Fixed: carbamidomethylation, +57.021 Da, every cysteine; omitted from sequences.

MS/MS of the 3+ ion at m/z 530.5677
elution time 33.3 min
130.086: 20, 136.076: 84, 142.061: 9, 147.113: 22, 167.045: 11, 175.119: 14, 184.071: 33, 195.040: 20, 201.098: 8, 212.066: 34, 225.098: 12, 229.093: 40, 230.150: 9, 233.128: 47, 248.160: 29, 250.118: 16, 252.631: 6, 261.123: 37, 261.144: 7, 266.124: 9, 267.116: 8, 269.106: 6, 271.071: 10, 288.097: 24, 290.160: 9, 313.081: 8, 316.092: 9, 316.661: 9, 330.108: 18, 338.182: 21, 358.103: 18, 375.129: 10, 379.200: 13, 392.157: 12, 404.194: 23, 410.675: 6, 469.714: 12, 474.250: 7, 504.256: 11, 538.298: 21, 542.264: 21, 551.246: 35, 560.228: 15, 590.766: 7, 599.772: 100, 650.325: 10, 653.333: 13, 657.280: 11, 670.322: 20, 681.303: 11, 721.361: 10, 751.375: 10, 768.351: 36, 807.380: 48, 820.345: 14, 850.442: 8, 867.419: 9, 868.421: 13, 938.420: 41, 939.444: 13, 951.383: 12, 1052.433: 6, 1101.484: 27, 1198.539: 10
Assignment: NNYPYMHQYMTK
How sure: 99%
Other possibilities: n/a
Modifications: none
Molecular formula: C71H100N18O20S2
Cleavages seen: 10 of 11
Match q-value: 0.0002
Organism: Mus musculus
Neutral mass: 1588.681 Da
Fragment ions:
mz,ion
130.086,y1-NH3
136.076,Y immonium
147.113,y1
201.098,a2
212.066,b2-NH3
229.093,b2
230.150,y2-H2O
233.128,int(YP-CO)
248.160,y2
261.123,int(YP)
266.124,int(HQ)
269.106,int(MH)
375.129,b3-NH3
379.200,y3
392.157,b3
404.194,y6^2
469.714,y7^2
542.264,y4
551.246,y8^2
560.228,int(YMHQ)
590.766,y9-H2O^2
599.772,y9^2
657.280,int(PYMHQ)
670.322,y5
681.303,y10^2
807.380,y6
820.345,int(PYMHQY)
938.420,y7
1101.484,y8
1198.539,y9

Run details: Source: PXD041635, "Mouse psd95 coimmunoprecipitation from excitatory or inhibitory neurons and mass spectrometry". The sample was obtained from Mus musculus. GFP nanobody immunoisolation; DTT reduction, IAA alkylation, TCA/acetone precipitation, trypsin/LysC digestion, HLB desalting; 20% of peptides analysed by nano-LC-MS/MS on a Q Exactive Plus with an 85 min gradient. Recorded for this sample: genotype: PSD95-GFP knock-in, Cre in CaMKII excitatory neurons; neuron type: excitatory; extract: GFP nanobody pull-down of PSD95 complexes. Protein cleavage by trypsin. Fragmented using HCD.